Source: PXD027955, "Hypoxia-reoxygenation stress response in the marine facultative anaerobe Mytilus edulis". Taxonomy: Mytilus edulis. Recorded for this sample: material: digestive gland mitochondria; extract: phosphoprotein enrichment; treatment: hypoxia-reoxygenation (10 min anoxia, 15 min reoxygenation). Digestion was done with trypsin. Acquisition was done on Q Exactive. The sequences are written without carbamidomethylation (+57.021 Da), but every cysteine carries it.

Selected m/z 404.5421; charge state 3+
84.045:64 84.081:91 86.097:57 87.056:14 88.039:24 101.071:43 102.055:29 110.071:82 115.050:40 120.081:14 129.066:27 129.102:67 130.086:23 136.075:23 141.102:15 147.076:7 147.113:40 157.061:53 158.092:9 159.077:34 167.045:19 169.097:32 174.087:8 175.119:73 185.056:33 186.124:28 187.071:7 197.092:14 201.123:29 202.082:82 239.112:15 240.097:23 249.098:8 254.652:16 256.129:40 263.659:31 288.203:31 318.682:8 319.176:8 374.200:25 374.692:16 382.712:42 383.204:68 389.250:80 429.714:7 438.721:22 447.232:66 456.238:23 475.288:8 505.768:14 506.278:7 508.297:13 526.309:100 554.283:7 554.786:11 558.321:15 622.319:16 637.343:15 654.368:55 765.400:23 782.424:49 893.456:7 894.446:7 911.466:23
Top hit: SNVEQQHTLR
Assignment confidence: 99%
Could also be: n/a
PTMs: none; Formula: C49H82N18O18; Monoisotopic mass: 1210.6054 Da; Share of listed intensity explained: 62%; Cleavages seen: 8 of 9; Order taken from the database: S1-N2
Interpreted peaks: [(526.31, "y4"), (110.07, "immonium H"), (202.08, "b2"), (389.25, "y3"), (175.12, "y1"), (383.20, "y6-NH3++"), (447.23, "y7-H2O++"), (84.05, "immonium E-H2O"), (86.10, "immonium L/I"), (654.37, "y5"), (782.42, "y6"), (101.07, "immonium Q"), (382.71, "y6-H2O++"), (185.06, "b2-NH3"), (288.20, "y2"), (263.66, "y4++"), (102.06, "immonium E"), (186.12, "y3-H2O++"), (911.47, "y7"), (456.24, "y7++"), (765.40, "y6-NH3"), (254.65, "y4-H2O++"), (239.11, "internal HT"), (637.34, "y5-NH3"), (87.06, "immonium N"), (505.77, "y8++"), (508.30, "y4-H2O"), (158.09, "y1-NH3"), (174.09, "a2"), (319.18, "y5-NH3++"), (318.68, "y5-H2O++"), (554.28, "y9-NH3++"), (893.46, "y7-H2O"), (894.45, "y7-NH3")]